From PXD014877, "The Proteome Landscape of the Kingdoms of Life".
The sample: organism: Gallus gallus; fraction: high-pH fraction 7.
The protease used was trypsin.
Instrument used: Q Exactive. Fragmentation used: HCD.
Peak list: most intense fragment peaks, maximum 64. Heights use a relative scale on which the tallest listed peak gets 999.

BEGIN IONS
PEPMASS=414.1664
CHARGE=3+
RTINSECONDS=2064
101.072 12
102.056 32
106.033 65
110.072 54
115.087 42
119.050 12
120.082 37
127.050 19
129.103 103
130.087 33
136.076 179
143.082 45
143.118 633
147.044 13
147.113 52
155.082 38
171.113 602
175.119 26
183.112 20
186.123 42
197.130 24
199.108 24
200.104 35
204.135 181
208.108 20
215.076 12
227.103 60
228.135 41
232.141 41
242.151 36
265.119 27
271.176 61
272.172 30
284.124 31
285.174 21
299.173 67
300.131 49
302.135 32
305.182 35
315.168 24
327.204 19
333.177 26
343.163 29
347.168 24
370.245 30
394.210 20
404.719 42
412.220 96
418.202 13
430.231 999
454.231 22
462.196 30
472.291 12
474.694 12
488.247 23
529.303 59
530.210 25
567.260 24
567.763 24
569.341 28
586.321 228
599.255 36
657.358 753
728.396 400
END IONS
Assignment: YEDSFHDDGR - 90%
Mods: none
Elemental formula: C52H69N15O21
Mass error: -1.5 ppm
Explained intensity: 10%
Bonds covered: 6 of 9
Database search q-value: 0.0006
Stretches of unproven order: Y1-E2, D3-F5
Identified fragments: 102.056 -> immonium E; 110.072 -> immonium H; 120.082 -> immonium F; 136.076 -> immonium Y; 175.119 -> y1; 232.141 -> y2; 265.119 -> a2; 300.131 -> y5++; 347.168 -> y3; 462.196 -> y4; 474.694 -> y8++; 530.210 -> y9-H2O++; 599.255 -> y5